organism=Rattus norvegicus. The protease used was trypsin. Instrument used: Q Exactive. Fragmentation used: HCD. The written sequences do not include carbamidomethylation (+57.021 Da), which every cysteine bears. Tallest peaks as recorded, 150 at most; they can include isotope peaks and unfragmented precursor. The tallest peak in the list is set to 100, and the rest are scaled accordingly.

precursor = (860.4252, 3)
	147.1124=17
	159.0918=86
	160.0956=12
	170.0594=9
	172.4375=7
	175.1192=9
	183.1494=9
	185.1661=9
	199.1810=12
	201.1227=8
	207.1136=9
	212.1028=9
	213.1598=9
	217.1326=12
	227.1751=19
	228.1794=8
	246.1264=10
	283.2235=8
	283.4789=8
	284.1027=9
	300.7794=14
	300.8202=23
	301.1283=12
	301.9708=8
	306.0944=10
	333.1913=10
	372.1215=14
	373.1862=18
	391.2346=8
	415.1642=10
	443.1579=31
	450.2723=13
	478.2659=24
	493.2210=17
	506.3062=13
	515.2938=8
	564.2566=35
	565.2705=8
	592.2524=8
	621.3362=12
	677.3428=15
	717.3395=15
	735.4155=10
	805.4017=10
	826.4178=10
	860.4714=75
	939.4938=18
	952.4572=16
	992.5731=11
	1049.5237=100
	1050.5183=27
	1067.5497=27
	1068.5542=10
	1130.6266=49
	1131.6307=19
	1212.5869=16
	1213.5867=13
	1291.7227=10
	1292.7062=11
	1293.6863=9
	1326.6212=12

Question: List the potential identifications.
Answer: EPLGVCLGIGAWNYPFQIACWK
Posterior probability: 99%
Competing matches: -

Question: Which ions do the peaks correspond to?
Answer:
  147.1124 y1
  159.0918 imm. W
  160.0956 imm. W M+1
  301.1283 int(WN)
  333.1913 y2
  373.1862 int(VCL)
  478.2659 b5-H2O
  493.2210 y3
  564.2566 y4
  677.3428 y5
  717.3395 int(PFQIAC)
  805.4017 y6
  826.4178 b8
  939.4938 b9
  952.4572 y7
  1049.5237 y8
  1050.5183 y8 M+1
  1067.5497 b11
  1068.5542 b11 M+1
  1212.5869 y9
  1213.5867 y9 M+1
  1326.6212 y10

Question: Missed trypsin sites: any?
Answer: None were missed.

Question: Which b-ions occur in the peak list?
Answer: b8, b9 and b11.